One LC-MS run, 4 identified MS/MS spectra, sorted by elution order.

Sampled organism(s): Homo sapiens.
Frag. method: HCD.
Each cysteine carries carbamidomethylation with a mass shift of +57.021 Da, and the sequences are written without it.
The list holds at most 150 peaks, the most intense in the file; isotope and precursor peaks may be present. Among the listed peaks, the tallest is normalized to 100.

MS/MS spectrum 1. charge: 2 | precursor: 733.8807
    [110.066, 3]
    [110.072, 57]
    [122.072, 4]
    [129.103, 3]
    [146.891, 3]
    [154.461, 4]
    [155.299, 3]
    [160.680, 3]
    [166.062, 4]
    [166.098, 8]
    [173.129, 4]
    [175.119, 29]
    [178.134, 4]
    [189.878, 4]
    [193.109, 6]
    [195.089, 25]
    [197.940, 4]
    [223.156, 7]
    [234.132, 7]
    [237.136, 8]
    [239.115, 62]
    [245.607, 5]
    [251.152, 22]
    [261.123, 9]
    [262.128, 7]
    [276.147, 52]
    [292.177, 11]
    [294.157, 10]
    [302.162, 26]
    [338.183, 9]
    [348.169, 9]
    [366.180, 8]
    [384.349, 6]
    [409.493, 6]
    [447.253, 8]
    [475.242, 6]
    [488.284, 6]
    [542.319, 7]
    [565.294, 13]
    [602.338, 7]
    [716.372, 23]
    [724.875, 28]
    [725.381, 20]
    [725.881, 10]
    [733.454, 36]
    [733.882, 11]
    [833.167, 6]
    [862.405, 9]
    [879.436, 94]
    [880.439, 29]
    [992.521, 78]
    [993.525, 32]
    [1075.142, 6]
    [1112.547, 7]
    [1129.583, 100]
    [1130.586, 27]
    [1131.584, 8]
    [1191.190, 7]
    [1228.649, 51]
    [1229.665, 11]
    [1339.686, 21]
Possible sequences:
#1 HTVHLYNNALER	0.98
Chemical formula: C64H99N21O19
Protein's organism: Homo sapiens
Identified fragments: 1129.583 [y_9]; 879.436 [y_7]; 992.521 [y_8]; 239.115 [b_2]; 110.072 [imm. H]; 1228.649 [y_10]; 993.525 [y_8 isotope]; 880.439 [y_7 isotope]; 175.119 [y_1]; 724.875 [precursor-H2O^2]; 1130.586 [y_9 isotope]; 716.372 [y_6]; 251.152 [internal HL]; 725.381 [precursor-H2O^2 isotope]; 565.294 [y_9^2]; 733.882 [precursor^2]; 725.881 [precursor-H2O^2 2nd isotope]; 862.405 [y_7-NH3]; 338.183 [b_3]; 1131.584 [y_9 2nd isotope]; 237.136 [internal VH]; 223.156 [internal HL-CO]; 1112.547 [y_9-NH3]; 475.242 [b_4]; 488.284 [y_4]

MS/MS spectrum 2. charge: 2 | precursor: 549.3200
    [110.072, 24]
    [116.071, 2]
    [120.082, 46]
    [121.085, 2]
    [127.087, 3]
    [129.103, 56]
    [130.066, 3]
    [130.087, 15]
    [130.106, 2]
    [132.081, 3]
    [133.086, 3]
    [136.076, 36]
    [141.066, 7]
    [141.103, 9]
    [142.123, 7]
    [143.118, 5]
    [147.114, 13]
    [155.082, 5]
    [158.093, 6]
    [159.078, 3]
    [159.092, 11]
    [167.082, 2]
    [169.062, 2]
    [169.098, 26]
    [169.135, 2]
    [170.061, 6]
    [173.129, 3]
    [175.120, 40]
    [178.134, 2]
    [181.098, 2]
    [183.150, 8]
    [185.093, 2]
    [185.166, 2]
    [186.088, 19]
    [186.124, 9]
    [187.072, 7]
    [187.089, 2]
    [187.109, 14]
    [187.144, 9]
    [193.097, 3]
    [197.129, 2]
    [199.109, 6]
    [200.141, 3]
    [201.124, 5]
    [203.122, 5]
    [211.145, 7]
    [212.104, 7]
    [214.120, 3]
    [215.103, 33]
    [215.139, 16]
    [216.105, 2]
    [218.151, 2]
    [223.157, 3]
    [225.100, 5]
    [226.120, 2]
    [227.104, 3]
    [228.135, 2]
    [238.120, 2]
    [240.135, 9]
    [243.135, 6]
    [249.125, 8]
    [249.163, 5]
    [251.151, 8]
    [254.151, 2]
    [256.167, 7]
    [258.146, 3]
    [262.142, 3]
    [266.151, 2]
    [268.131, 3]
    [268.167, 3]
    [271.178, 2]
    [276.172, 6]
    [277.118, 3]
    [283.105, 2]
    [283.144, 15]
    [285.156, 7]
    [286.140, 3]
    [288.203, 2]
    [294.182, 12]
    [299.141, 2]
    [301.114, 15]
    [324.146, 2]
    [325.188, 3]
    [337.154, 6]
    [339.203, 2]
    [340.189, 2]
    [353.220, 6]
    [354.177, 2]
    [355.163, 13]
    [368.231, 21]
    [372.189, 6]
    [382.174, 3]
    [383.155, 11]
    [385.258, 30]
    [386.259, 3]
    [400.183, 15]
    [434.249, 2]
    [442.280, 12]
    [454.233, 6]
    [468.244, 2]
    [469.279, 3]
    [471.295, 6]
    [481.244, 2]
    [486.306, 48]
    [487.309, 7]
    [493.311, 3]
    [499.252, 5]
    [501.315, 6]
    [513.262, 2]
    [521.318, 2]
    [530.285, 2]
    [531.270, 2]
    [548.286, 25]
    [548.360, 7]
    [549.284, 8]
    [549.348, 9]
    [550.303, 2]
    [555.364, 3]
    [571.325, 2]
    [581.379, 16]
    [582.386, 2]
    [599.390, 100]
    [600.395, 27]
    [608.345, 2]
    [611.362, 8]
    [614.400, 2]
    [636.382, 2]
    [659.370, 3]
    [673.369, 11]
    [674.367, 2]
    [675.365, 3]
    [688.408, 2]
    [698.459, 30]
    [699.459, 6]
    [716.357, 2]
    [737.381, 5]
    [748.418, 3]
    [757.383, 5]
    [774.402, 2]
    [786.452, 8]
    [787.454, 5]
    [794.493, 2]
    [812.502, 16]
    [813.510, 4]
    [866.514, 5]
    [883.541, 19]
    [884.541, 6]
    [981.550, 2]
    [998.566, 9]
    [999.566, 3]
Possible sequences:
#1 VDANVLTPIR	0.99
Chemical formula: C48H84N14O15
Protein's organism: Homo sapiens
Identified fragments: 599.390 [y_5]; 486.306 [y_4]; 175.120 [y_1]; 215.103 [b_2]; 385.258 [y_3]; 698.459 [y_6]; 600.395 [y_5 isotope]; 368.231 [y_3-NH3]; 186.088 [internal AN]; 883.541 [y_8]; 215.139 [internal LT]; 812.502 [y_7]; 581.379 [y_5-H2O]; 301.114 [internal DAN]; 400.183 [b_4]; 187.109 [a_2]; 383.155 [b_4-NH3]; 998.566 [y_9]; 187.144 [internal LT-CO]; 186.124 [internal NV-CO]; 183.150 [internal PI-CO]; 285.156 [internal ANV]; 211.145 [internal PI]; 187.072 [internal DA]; 487.309 [y_4 isotope]; 158.093 [y_1-NH3]; 699.459 [y_6 isotope]; 199.109 [internal TP]; 372.189 [a_4]; 884.541 [y_8 isotope]; 866.514 [y_8-NH3]; 499.252 [b_5]; 813.510 [y_7 isotope]; 159.078 [internal DA-CO]; 214.120 [internal NV]; 386.259 [y_3 isotope]; 258.146 [a_3]; 999.566 [y_9 isotope]; 268.131 [b_3-H2O]; 469.279 [y_4-NH3]; 286.140 [b_3]; 382.174 [b_4-H2O]; 187.089 [internal AN isotope]; 181.098 [internal TP-H2O]; 216.105 [b_2 isotope]; 271.178 [y_2-NH3]; 197.129 [internal LT-H2O]; 288.203 [y_2]; 582.386 [y_5-H2O isotope]; 794.493 [y_7-H2O]; 481.244 [b_5-H2O]; 981.550 [y_9-NH3]

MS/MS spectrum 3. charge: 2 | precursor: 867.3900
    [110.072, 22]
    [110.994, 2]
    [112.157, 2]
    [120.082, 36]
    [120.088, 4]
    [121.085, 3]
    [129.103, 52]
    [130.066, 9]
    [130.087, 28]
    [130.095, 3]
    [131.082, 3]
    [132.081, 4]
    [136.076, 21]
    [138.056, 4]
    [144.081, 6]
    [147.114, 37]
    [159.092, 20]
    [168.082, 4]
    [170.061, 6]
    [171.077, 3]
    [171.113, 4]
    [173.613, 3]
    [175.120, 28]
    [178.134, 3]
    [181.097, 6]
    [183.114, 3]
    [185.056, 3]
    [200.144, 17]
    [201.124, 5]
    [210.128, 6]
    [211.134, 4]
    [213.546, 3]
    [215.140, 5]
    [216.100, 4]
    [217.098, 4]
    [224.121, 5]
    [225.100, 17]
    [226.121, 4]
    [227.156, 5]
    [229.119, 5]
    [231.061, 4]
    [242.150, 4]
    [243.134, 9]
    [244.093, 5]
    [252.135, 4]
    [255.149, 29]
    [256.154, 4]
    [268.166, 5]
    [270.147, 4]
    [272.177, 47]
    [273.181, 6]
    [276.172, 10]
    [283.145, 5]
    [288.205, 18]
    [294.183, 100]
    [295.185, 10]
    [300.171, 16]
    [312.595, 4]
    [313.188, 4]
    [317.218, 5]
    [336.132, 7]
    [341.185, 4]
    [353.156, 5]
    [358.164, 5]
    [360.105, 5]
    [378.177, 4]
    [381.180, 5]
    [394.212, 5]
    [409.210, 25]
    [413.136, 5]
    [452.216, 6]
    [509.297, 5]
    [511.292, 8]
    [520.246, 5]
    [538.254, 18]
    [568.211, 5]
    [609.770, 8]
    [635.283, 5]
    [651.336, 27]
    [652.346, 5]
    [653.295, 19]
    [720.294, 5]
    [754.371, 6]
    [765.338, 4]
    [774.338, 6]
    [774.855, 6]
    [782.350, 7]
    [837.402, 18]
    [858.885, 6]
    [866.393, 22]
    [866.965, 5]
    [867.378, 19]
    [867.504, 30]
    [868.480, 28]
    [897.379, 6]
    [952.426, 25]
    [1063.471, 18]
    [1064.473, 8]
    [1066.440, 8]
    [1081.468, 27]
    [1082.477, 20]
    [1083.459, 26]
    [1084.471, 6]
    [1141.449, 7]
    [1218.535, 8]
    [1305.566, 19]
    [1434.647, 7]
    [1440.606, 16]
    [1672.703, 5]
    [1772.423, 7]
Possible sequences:
#1 WLESHQ[+0.9840]DADIEDFK	0.99
Chemical formula: C77H108N18O28
Protein's organism: Homo sapiens
Identified fragments: 294.183 [y_2]; 129.103 [y_1-H2O]; 272.177 [a_2]; 147.114 [y_1]; 120.082 [imm. F]; 130.087 [y_1-NH3]; 651.336 [y_5]; 1081.468 [y_9]; 952.426 [y_8]; 409.210 [y_3]; 110.072 [imm. H]; 1082.477 [y_9 isotope]; 159.092 [imm. W]; 1305.566 [y_11]; 837.402 [y_7]; 1063.471 [y_9-H2O]; 538.254 [y_4]; 225.100 [internal SH]; 1440.606 [b_12]; 300.171 [b_2]; 276.172 [y_2-H2O]; 295.185 [y_2 isotope]; 243.134 [internal LE]; 1218.535 [y_10]; 609.770 [y_10^2]; 1064.473 [y_9-H2O isotope]; 782.350 [b_6]; 273.181 [a_2 isotope]; 858.885 [precursor-NH3^2]; 897.379 [b_7]; 520.246 [y_4-H2O]; 229.119 [internal DI]; 215.140 [internal LE-CO]; 201.124 [internal DI-CO]; 358.164 [internal DIE]; 765.338 [y_13-H2O^2]; 121.085 [imm. F isotope]

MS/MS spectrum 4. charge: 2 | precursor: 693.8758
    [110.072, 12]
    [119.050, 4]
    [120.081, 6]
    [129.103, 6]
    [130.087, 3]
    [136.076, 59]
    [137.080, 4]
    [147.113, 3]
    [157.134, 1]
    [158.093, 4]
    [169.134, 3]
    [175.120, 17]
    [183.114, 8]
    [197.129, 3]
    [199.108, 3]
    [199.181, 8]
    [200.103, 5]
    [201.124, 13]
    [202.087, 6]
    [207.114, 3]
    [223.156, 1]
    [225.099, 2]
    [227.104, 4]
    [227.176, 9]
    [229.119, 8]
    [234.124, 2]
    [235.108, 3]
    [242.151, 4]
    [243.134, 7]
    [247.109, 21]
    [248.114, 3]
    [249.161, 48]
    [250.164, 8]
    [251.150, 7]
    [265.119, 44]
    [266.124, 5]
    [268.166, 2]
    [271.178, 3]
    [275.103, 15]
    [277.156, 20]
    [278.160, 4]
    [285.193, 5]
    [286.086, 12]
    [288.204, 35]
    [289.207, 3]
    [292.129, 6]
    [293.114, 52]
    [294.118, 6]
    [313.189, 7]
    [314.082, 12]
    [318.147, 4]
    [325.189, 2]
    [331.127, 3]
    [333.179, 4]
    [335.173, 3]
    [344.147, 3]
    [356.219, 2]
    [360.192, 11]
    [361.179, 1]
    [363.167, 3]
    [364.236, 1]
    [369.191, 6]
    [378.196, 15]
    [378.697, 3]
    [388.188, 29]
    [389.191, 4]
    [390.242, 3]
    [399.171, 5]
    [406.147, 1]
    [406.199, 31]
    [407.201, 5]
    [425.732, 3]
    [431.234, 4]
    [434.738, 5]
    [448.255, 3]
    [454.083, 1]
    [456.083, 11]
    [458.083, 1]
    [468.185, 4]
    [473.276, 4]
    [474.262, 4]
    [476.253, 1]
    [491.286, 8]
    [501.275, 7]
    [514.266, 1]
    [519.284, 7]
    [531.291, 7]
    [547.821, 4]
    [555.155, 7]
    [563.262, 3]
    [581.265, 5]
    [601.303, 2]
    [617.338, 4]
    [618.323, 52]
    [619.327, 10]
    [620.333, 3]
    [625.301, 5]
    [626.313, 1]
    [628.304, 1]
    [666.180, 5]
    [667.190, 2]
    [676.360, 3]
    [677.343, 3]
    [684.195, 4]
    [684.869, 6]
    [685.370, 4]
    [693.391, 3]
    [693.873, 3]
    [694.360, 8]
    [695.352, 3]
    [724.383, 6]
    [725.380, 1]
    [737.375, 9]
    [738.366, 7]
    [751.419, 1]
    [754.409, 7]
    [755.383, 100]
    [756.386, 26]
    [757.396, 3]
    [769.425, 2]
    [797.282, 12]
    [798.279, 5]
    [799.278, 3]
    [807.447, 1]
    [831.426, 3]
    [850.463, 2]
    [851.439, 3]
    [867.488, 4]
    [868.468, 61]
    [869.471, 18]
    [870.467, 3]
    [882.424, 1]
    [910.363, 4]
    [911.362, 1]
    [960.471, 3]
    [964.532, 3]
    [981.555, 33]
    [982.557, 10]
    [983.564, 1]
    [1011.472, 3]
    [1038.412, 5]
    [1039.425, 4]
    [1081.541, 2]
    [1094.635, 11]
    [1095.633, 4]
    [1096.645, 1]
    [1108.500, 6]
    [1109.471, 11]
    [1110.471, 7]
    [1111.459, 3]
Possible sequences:
#1 EYLLLHSNQ[+0.9840]LR	0.90
#2 EYLLLHSN[+0.9840]QLR	0.10
The fragments leave the site open.
Chemical formula: C62H99N17O19
Protein's organism: Homo sapiens
Identified fragments (best match): 755.383 [y_6]; 868.468 [y_7]; 136.076 [imm. Y]; 293.114 [b_2]; 618.323 [y_5]; 249.161 [internal YL-CO]; 265.119 [a_2]; 288.204 [y_2]; 981.555 [y_8]; 406.199 [b_3]; 388.188 [b_3-H2O]; 756.386 [y_6 isotope]; 277.156 [internal YL]; 869.471 [y_7 isotope]; 175.120 [y_1]; 275.103 [b_2-H2O]; 378.196 [y_6^2]; 110.072 [imm. H]; 1094.635 [y_9]; 982.557 [y_8 isotope]; 619.327 [y_5 isotope]; 737.375 [y_6-H2O]; 227.176 [internal LL]; 199.181 [internal LL-CO]; 250.164 [internal YL-CO isotope]; 491.286 [a_4]; 531.291 [y_4]; 251.150 [internal LH]; 501.275 [b_4-H2O]; 519.284 [b_4]; 243.134 [internal Q[+0.9840]L]; 684.869 [precursor-H2O^2]; 369.191 [y_6-H2O^2]; 294.118 [b_2 isotope]; 434.738 [y_7^2]; 266.124 [a_2 isotope]; 407.201 [b_3 isotope]; 547.821 [y_9^2]; 158.093 [y_1-NH3]; 137.080 [imm. Y isotope]; 389.191 [b_3-H2O isotope]; 685.370 [precursor-H2O^2 isotope]; 468.185 [internal HSNQ[+0.9840]]; 278.160 [internal YL isotope]; 1095.633 [y_9 isotope]; 425.732 [y_7-H2O^2]; 390.242 [internal YLL]; 271.178 [y_2-NH3]; 289.207 [y_2 isotope]; 378.697 [y_6^2 isotope]; 870.467 [y_7 2nd isotope]; 757.396 [y_6 2nd isotope]; 693.873 [precursor^2]; 331.127 [internal SNQ[+0.9840]]; 851.439 [y_7-NH3]; 620.333 [y_5 2nd isotope]; 964.532 [y_8-NH3]; 769.425 [b_6]; 225.099 [internal HS]; 850.463 [y_7-H2O]; 1081.541 [b_9-H2O]; 223.156 [internal LH-CO]; 1096.645 [y_9 2nd isotope]; 751.419 [b_6-H2O]; 983.564 [y_8 2nd isotope]; 364.236 [internal LLH]; 514.266 [y_4-NH3]